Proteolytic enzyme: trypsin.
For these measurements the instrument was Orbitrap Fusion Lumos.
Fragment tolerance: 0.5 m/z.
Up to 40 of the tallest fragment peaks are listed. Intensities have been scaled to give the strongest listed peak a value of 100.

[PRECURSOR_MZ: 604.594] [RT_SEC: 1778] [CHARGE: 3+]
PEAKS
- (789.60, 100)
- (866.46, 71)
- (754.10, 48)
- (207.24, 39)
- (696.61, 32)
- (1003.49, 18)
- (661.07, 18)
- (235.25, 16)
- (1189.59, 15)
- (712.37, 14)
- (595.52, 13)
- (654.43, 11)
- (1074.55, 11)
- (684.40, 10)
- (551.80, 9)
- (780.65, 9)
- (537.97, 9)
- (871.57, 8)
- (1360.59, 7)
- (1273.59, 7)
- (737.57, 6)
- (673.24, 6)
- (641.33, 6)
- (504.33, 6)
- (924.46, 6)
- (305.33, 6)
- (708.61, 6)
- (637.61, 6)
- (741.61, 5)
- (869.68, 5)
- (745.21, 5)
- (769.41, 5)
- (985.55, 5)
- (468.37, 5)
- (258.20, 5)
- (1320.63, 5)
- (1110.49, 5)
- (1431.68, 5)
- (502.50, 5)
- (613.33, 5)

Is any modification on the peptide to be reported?
No modification to report.

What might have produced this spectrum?
* AYADAMDAHPDWYSAK (high, 99%)

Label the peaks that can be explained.
y3: 305.33
y4: 468.37
y5: 654.43
y6: 769.41
y7: 866.46
y8: 1003.49
y8^2+: 502.50
y9: 1074.55
y9^2+: 537.97
y10: 1189.59
y10^2+: 595.52
y11: 1320.63
y11^2+: 661.07
y12^2+: 696.61
y13^2+: 754.10
y14^2+: 789.60
b2: 235.25
y8-H2O: 985.55
y14-H2O^2+: 780.65
a2: 207.24

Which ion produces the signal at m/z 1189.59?
m/z 1189.59 represents y10, namely the last 10 residues (DAHPDWYSAK), charge 1+.

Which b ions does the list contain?
b2.